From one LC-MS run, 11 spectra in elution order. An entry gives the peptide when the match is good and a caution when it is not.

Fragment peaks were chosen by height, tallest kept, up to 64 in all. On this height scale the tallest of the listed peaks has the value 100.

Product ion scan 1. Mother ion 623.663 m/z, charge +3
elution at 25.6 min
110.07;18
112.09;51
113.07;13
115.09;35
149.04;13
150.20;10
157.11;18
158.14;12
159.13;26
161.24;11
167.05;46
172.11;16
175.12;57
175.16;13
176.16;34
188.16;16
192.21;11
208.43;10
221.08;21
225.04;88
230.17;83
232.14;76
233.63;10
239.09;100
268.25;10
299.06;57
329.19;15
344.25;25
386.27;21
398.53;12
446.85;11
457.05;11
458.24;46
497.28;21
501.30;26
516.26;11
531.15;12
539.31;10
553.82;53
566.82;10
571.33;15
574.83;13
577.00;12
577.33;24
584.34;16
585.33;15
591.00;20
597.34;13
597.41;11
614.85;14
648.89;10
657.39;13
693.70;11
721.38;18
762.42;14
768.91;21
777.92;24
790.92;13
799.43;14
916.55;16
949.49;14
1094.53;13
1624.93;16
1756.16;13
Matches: unassigned
Neutral mass: 1867.967 Da

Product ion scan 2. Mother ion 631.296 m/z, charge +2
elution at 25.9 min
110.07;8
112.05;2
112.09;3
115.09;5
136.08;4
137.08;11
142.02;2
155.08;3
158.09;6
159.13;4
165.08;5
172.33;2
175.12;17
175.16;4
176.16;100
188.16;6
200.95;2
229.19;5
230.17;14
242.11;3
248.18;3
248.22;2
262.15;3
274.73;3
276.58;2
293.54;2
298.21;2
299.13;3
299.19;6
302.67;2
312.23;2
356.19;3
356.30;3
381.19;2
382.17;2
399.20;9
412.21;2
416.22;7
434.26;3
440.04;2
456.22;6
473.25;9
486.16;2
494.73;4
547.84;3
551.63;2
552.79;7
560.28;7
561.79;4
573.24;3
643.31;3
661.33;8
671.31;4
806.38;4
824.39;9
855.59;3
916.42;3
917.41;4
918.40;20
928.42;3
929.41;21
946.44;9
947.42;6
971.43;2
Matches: no confident match
Neutral mass: 1260.577 Da

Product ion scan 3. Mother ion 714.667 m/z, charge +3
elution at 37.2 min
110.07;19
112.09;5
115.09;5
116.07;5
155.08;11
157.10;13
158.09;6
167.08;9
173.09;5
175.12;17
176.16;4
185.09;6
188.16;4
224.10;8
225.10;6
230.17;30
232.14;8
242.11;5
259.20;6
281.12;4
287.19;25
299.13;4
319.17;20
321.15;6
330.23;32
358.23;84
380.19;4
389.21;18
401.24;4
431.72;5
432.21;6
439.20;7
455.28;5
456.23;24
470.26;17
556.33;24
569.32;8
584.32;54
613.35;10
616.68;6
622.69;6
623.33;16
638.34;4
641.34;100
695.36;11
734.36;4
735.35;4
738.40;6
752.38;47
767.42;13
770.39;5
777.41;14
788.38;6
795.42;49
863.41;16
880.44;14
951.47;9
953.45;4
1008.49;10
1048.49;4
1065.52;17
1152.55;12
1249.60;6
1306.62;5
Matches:
1. [+229.1629]-GAPEGPGPSGGAQGGS[+79.9663]IHSGR	very strong, 99%
Molecular formula: C82[13C]4H138N28[15N]O33P; Neutral mass: 2140.979 Da; Order not shown by the fragments: P8-S16
Matched peaks: y1 +R 175.12, y2 +G 232.14, y3 +S 319.17, y4 +H 456.23, y5 +I 569.32, b1 +[+229.1629]-G 287.19, b2 +A 358.23, b3 +P 455.28, b4 +E 584.32, b5 +G 641.34, b6 +P 738.40, b7 +G 795.42, y1-NH3 158.09, y4-NH3 439.20, y6-H3PO4 638.34, y7-H3PO4 695.36, y8-H3PO4 752.38, y9-H3PO4 880.44, y10-H3PO4 951.47, y11-H3PO4 1008.49, y12-H3PO4 1065.52, y13-H3PO4 1152.55, y14-H3PO4 1249.60, y15-H3PO4 1306.62, b5-H2O 623.33, b7-H2O 777.41, a1 259.20, a2 330.23, a4 556.33, a5 613.35, a7 767.42, int. GP 155.08, int. PS-CO 157.10, int. PS-H2O 167.08, int. PS 185.09, int. GPS-H2O 224.10, int. HS 225.10, int. GPS 242.11, int. GPSG 299.13, immonium H 110.07, immonium R-NH3 112.09, whole tag 230.17

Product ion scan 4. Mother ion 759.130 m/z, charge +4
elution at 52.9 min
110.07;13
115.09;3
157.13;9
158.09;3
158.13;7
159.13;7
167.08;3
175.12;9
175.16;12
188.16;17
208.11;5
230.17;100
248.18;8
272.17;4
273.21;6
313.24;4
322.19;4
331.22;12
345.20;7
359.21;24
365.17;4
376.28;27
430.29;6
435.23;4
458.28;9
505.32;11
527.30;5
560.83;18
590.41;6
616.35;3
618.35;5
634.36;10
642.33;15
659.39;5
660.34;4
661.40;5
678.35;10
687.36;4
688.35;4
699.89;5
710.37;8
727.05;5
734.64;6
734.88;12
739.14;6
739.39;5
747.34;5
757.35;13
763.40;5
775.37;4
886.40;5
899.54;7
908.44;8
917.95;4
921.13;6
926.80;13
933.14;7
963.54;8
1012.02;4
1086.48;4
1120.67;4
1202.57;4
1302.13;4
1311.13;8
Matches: no reliable match
Neutral mass: 3032.491 Da

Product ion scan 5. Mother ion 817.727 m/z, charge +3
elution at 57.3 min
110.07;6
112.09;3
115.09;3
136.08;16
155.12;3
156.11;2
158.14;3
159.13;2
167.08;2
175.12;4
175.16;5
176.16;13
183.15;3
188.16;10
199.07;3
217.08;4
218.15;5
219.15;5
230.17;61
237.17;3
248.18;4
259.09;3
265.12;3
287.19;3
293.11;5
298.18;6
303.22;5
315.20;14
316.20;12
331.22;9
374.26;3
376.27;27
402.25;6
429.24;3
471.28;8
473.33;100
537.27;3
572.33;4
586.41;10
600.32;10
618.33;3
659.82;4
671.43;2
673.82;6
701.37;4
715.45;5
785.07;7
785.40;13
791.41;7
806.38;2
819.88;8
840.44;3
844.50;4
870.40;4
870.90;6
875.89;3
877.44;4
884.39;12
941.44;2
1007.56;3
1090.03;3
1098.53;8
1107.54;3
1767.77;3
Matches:
1. [+229.1629]-TAS[+79.9663]ETRSEGSEYEEIPK[+229.1629]	weak, 60%
2. [+229.1629]-TASET[+79.9663]RSEGSEYEEIPK[+229.1629]	weak, 40%
These differ only in where the modification sits.
Neutral mass: 2450.159 Da
Matched peaks, assuming the first: y1 +K[+229.1629] 376.27, y2 +P 473.33, y2²⁺ 237.17, y3 +I 586.41, y4 +E 715.45, y5 +E 844.50, y6 +Y 1007.56, y13²⁺ 877.44, b1 +[+229.1629]-T 331.22, b2 +A 402.25, b3-H3PO4 471.28, b4-H3PO4 600.32, b5-H3PO4 701.37, b6-H3PO4²⁺ 429.24, b8-H3PO4²⁺ 537.27, b11-H3PO4²⁺ 673.82, b13-H3PO4²⁺ 819.88, b14-H3PO4 1767.77, b14-H3PO4²⁺ 884.39, a1 303.22, a2 374.26, prec-H3PO4³⁺ 785.07, int. SE-H2O 199.07, int. SE 217.08, int. EE 259.09, int. EY-CO 265.12, int. EY 293.11, immonium R-NH3 112.09, immonium Y 136.08, whole tag 230.17, prec-H3PO4³⁺ isotope 785.40

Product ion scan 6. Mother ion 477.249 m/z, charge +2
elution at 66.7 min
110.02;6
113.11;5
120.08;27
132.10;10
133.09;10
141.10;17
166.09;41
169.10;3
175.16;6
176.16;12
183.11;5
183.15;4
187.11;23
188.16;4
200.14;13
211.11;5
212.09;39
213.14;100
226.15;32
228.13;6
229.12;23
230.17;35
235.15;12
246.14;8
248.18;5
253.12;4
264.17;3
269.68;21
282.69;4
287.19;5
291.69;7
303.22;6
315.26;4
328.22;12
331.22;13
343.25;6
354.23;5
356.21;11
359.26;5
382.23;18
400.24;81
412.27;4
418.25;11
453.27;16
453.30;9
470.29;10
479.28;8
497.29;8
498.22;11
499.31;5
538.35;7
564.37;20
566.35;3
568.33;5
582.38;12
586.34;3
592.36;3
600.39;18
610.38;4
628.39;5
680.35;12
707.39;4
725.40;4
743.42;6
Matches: unknown
Neutral mass: 952.483 Da

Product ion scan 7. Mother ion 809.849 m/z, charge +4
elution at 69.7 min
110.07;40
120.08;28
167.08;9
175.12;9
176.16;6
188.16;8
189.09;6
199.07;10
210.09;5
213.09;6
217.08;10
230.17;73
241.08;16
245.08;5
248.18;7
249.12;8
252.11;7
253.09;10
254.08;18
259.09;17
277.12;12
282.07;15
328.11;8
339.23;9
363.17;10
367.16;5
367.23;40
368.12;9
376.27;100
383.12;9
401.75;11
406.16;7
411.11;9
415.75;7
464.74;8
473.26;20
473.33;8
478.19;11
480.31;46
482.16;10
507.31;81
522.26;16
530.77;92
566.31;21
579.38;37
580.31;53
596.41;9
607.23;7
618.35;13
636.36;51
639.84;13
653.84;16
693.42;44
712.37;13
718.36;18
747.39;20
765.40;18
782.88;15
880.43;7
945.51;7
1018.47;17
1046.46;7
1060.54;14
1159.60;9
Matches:
1. [+229.1629]-HIVNHDDVFEESEELS[+79.9663]S[+79.9663]DEEMK[+229.1629]	weak, 45%
2. [+229.1629]-HIVNHDDVFEES[+79.9663]EELS[+79.9663]SDEEMK[+229.1629]	very weak, 30%
3. [+229.1629]-HIVNHDDVFEES[+79.9663]EELSS[+79.9663]DEEMK[+229.1629]	very weak, 25%
These differ only in where the modification sits.
Neutral mass: 3235.367 Da
Matched peaks, assuming the first: y1 +K[+229.1629] 376.27, y2 +M 507.31, y3 +E 636.36, y4 +E 765.40, y5 +D 880.43, b1 +[+229.1629]-H 367.23, b2 +I 480.31, b3 +V 579.38, b4 +N 693.42, b5²⁺ +H 415.75, b6 +D 945.51, b6²⁺ 473.26, b7 +D 1060.54, b7²⁺ 530.77, b8 +V 1159.60, b8²⁺ 580.31, b9²⁺ +F 653.84, b10²⁺ +E 718.36, b11²⁺ +E 782.88, b11³⁺ 522.26, y3-H2O 618.35, y4-H2O 747.39, b6-NH3²⁺ 464.74, a1 339.23, int. ES-CO 189.09, int. ES-H2O 199.07, int. ES 217.08, int. EE-H2O 241.08, int. DE 245.08, int. FE-CO 249.12, int. NH 252.11, int. HD 253.09, int. EE 259.09, int. FE 277.12, int. HDD 368.12, int. FEE 406.16, int. NHDD 482.16, immonium H 110.07, immonium F 120.08, whole tag 230.17

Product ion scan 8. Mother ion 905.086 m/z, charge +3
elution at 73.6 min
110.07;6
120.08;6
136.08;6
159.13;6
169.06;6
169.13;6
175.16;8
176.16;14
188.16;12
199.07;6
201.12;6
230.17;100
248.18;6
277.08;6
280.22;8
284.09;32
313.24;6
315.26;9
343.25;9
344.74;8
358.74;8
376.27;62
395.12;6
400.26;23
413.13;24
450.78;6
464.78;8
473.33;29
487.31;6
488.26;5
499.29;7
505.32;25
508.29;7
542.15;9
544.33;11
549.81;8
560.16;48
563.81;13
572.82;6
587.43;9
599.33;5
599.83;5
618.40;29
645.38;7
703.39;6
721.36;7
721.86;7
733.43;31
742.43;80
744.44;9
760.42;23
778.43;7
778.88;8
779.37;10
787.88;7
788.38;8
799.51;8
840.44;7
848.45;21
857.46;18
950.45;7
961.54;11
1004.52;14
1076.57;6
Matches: unassigned
Neutral mass: 2712.236 Da

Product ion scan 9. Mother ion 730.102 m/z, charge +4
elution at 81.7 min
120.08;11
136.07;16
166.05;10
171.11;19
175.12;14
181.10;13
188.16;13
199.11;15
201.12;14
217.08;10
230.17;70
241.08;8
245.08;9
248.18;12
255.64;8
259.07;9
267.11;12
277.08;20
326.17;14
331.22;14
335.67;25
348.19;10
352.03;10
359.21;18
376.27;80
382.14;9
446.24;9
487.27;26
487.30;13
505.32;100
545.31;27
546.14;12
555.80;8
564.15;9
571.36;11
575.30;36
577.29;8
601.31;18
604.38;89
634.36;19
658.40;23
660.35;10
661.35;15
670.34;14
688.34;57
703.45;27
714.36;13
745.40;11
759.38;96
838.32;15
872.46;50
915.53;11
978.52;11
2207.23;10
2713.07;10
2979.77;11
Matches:
1. [+229.1629]-EQNSALPTS[+79.9663]SQDEELM[+15.9949]EVVEK[+229.1629]	weak, 40%
2. [+229.1629]-EQNSALPTSS[+79.9663]QDEELM[+15.9949]EVVEK[+229.1629]	very weak, 35%
3. [+229.1629]-EQNSALPT[+79.9663]SSQDEELM[+15.9949]EVVEK[+229.1629]	very weak, 25%
These differ only in where the modification sits.
Neutral mass: 2916.379 Da
Matched peaks, assuming the first: y1 +K[+229.1629] 376.27, y2 +E 505.32, y3 +V 604.38, y4 +V 703.45, b1 +[+229.1629]-E 359.21, b2 +Q 487.27, b3 +N 601.31, b4 +S 688.34, b5 +A 759.38, b6 +L 872.46, y2-H2O 487.30, y6-CH4SO 915.53, b4-H2O 670.34, a1 331.22, int. PT-CO 171.11, int. PT-H2O 181.10, int. PT 199.11, int. DE-CO 217.08, int. DE 245.08, int. M[+15.9949]E-H2O 259.07, int. M[+15.9949]E 277.08, whole tag 230.17

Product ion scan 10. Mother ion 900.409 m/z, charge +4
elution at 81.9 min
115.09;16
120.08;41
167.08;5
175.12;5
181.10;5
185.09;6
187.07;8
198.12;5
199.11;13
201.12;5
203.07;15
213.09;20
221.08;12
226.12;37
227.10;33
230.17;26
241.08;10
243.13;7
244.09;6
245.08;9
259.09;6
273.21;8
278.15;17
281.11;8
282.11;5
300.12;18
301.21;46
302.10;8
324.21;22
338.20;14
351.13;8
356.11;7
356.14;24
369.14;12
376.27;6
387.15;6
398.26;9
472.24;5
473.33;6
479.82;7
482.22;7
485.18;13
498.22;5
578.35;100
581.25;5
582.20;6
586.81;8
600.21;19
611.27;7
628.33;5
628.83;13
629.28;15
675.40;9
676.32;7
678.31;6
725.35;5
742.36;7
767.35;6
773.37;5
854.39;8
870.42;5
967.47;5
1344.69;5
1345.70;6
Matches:
1. [+229.1629]-APPT[+79.9663]PPPSTDTAPQPDSSLEILPEEEDEGADS	strong, 90%
Molecular formula: C147[13C]4H234N34[15N]O64P; Neutral mass: 3597.607 Da; Order not shown by the fragments: P3-T4, S8-A30, D31-S32
Matched peaks: y2 +DS 221.08, b1 +[+229.1629]-A 301.21, b2 +P 398.26, b4 +PT[+79.9663] 676.32, b5 +P 773.37, b6 +P 870.42, b7 +P 967.47, y2-H2O 203.07, b4-H3PO4 578.35, b5-H3PO4 675.40, b12-H3PO4 1344.69, a1 273.21, int. GAD 244.09, int. PDS-H2O 282.11, int. PDS 300.12, int. DEG 302.10, int. PEE 356.14, int. PDSS 387.15, int. PEEE 485.18, int. PPSTD 498.22, int. PEEED 600.21, int. PDSSLE 629.28, whole tag 230.17, b12-H3PO4 isotope 1345.70

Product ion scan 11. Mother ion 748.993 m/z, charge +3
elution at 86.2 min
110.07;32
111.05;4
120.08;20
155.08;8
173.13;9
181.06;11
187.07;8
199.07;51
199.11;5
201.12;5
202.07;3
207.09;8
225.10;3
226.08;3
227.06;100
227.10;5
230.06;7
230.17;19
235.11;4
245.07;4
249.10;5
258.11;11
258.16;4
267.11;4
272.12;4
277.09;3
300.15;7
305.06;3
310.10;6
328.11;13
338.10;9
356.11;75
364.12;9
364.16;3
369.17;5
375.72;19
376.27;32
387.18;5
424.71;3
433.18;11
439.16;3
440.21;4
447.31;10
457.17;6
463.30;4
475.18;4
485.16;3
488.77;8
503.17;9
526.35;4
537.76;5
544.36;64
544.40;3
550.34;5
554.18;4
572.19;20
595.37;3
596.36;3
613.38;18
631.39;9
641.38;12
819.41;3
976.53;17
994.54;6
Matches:
1. [+42.0106]-S[+79.9663]DEFSLADALPEHS[+79.9663]PAK[+229.1629]	strong, 95%
Molecular formula: C89[13C]4H144N21[15N]O38P2; Neutral mass: 2243.957 Da; Order not shown by the fragments: S1-L10, P11-E12, H13-S14
Matched peaks: y1 +K[+229.1629] 376.27, y2 +A 447.31, y3 +P 544.36, y5²⁺ +HS[+79.9663] 424.71, y7²⁺ +PE 537.76, y3-H2O 526.35, y4-H3PO4 613.38, y5-H3PO4²⁺ 375.72, y7-H3PO4 976.53, y7-H3PO4²⁺ 488.77, b2-H3PO4 227.06, b3-H3PO4 356.11, b4-H3PO4 503.17, int. SL-CO 173.13, int. AD 187.07, int. PE-CO 199.11, int. SL 201.12, int. PE 227.10, int. FS 235.11, int. DE 245.07, int. EH-H2O 249.10, int. ADA 258.11, int. EH 267.11, int. LAD 300.15, int. HS[+79.9663] 305.06, int. PEH 364.16, int. SLAD 387.18, immonium H 110.07, immonium F 120.08, whole tag 230.17

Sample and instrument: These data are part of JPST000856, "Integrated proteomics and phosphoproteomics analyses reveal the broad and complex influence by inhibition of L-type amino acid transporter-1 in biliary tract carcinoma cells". The sample is from Homo sapiens. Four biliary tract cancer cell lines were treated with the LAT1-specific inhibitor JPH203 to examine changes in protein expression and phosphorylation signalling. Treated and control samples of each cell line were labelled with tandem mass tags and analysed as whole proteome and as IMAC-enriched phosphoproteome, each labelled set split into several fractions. Protease: trypsin. MS instrument: Q Exactive.